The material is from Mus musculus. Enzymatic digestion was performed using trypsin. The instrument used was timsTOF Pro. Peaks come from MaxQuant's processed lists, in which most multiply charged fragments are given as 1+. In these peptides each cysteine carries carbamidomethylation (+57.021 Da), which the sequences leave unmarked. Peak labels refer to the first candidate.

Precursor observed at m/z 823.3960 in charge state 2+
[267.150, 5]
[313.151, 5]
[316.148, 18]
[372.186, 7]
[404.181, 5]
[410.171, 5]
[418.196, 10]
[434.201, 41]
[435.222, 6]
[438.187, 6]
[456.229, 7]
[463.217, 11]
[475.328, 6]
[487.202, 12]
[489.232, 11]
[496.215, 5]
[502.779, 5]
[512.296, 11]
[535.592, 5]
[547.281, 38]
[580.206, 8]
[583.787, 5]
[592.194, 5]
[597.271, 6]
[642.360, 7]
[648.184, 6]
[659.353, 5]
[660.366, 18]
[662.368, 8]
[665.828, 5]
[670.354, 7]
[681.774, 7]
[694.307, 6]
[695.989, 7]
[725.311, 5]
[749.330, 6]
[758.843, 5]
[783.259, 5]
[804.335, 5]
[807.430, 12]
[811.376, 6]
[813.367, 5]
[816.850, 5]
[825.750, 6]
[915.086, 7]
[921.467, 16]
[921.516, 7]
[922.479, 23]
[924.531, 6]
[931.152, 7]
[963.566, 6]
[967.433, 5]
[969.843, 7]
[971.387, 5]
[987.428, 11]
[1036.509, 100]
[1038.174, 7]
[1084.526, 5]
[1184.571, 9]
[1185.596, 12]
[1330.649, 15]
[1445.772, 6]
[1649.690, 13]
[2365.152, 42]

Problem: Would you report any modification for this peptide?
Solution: The answer is no.

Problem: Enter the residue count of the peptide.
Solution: 14 residues long.

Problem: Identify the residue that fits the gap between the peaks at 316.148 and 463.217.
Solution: For a gap of 147.069, the match is phenylalanine (F), with residue mass 147.068.

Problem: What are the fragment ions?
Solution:
316.15  b3
410.17  internal FFD
434.20  y4
435.22  a4
463.22  b4
547.28  y5
583.79  y10-NH3++
642.36  y6-H2O
660.37  y6
665.83  y11++
725.31  b6
807.43  y7
921.47  y8
1036.51  y9
1330.65  y11

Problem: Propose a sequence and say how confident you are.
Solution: {"SDIFFDNFIISGDR": "99%"}

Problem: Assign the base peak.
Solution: At m/z 1036.509 the ion is y9, which denotes the last 9 residues (DNFIISGDR), charge 1+.

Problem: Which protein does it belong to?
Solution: Calnexin (Canx, P35564), residues 432 to 445.

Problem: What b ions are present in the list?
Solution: b3, b4 and b6.

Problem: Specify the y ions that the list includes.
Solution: y4, y5, y6, y7, y8, y9 and y11.